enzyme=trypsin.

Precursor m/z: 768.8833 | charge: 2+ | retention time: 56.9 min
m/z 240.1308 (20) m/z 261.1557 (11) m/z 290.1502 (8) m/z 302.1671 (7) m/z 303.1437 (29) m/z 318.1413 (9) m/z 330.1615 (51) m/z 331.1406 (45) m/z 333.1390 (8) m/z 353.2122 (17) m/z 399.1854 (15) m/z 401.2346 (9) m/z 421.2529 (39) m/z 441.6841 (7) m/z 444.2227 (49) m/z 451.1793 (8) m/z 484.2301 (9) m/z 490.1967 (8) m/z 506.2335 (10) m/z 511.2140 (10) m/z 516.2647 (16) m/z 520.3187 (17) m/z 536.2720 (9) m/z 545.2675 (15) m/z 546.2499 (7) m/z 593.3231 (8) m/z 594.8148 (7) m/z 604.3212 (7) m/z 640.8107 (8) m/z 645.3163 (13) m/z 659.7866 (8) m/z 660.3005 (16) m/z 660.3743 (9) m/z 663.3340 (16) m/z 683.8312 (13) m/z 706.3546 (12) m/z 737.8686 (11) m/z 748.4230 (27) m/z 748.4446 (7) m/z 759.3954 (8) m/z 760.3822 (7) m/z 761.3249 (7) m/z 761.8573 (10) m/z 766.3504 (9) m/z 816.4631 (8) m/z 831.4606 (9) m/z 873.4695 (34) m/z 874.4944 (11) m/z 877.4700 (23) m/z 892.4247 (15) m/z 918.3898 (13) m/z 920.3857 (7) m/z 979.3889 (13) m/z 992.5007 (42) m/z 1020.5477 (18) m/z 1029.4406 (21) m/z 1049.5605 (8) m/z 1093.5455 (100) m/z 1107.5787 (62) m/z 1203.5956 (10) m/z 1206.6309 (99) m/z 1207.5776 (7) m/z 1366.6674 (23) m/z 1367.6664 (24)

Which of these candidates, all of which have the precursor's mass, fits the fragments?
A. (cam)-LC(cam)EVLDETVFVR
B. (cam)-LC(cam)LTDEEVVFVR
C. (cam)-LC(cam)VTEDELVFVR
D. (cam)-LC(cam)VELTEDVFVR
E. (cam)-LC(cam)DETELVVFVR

B

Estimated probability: 90%
Annotation: 1093.5455 [y9] | 1206.6309 [y10] | 330.1615 [int. LTD] | 444.2227 [b3] | 331.1406 [b2] | 992.5007 [y8] | 421.2529 [y3] | 303.1437 [a2] | 1367.6664 [y11 13C] | 877.4700 [y7] | 1366.6674 [y11] | 520.3187 [y4] | 660.3005 [b5] | 545.2675 [b4] | 918.3898 [b7] | 683.8312 [y11++] | 490.1967 [int. C(cam)LTD] | 594.8148 [y10-H2O++] | 748.4446 [y6] | 760.3822 [precursor-NH3++]